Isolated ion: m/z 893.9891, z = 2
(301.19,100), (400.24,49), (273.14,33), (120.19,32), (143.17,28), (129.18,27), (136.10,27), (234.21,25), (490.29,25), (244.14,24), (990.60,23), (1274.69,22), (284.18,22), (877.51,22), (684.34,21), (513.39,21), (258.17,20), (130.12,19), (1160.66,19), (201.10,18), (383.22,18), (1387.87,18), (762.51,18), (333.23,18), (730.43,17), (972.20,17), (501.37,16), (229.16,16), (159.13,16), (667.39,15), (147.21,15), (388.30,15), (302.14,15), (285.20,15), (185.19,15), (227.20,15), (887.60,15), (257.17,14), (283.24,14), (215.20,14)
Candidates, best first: {"[Carbamidomethyl]-NEVINGIIFNDIIQK": "50%", "NE[Carbamidomethyl]VINGIIFNDIIQK": "20%"}
Localization is not certain.
Peak assignments for the first candidate:
301.19 → b2
400.24 → b3
273.14 → a2
120.19 → imm F
129.18 → y1-H2O
990.60 → y8
1274.69 → y11
284.18 → b2-NH3
877.51 → y7
684.34 → b6
513.39 → b4
258.17 → y2-NH3
1160.66 → y10
383.22 → b3-NH3
1387.87 → y12
730.43 → y6
501.37 → y4
667.39 → b6-NH3
147.21 → y1
388.30 → y3
257.17 → y2-H2O
283.24 → b2-H2O

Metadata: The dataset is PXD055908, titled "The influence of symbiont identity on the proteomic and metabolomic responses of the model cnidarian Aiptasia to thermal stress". The sample analysed here came from Exaiptasia diaphana. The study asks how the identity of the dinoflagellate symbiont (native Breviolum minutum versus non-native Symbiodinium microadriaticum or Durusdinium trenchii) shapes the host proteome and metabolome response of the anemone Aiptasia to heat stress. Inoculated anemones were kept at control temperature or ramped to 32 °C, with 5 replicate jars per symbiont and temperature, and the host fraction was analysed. Experimental condition: material: host tissue fraction (symbionts removed). Digestion of the proteins employed trypsin. Instrument = Orbitrap Fusion Lumos; fragmentation = HCD. Fragment masses are of low resolution, good to about 0.5 m/z.